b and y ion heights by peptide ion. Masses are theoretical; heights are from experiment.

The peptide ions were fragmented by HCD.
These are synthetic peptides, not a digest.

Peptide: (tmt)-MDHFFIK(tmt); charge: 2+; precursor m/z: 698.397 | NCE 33
[361.211, 180] b1;
[376.276, 500] y1;
[380.686, 20] b4++;
[454.220, 20] b5++;
[460.781, 30] y5++;
[476.238, 999] b2;
[489.360, 240] y2;
[518.295, 20] y6++;
[613.297, 270] b3;
[636.428, 400] y3;
[760.365, 230] b4;
[783.497, 250] y4;
[907.433, 200] b5;
[920.556, 410] y5;
[1020.517, 140] b6;
[1035.583, 100] y6

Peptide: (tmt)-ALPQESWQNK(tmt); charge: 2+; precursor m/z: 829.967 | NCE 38
[301.207, 999] b1;
[376.276, 170] y1;
[414.291, 719] b2;
[490.319, 210] y2;
[511.344, 20] b3;
[618.377, 170] y3;
[623.325, 40] y8++;
[639.403, 60] b4;
[768.445, 90] b5;
[804.457, 90] y4;
[855.477, 60] b6;
[891.489, 120] y5;
[1020.531, 70] y6;
[1041.557, 30] b7;
[1148.590, 20] y7;
[1169.615, 20] b8;
[1245.642, 250] y8;
[1283.658, 10] b9;
[1358.727, 30] y9

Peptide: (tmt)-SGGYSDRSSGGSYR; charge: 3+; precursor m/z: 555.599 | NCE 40
[175.119, 759] y1;
[313.648, 20] y6++;
[317.202, 100] b1;
[338.182, 60] y2;
[374.224, 90] b2;
[425.214, 70] y3;
[431.245, 529] b3;
[435.215, 999] y8++;
[476.738, 220] b7++;
[482.236, 120] y4;
[492.728, 50] y9++;
[536.244, 100] y10++;
[539.257, 440] y5;
[563.770, 30] b9++;
[592.281, 50] b10++;
[594.308, 440] b4;
[620.791, 250] b11++;
[626.289, 480] y6;
[646.287, 70] y12++;
[664.307, 490] b12++;
[674.797, 200] y13++;
[681.341, 220] b5;
[713.321, 749] y7;
[745.839, 370] b13++;
[796.367, 509] b6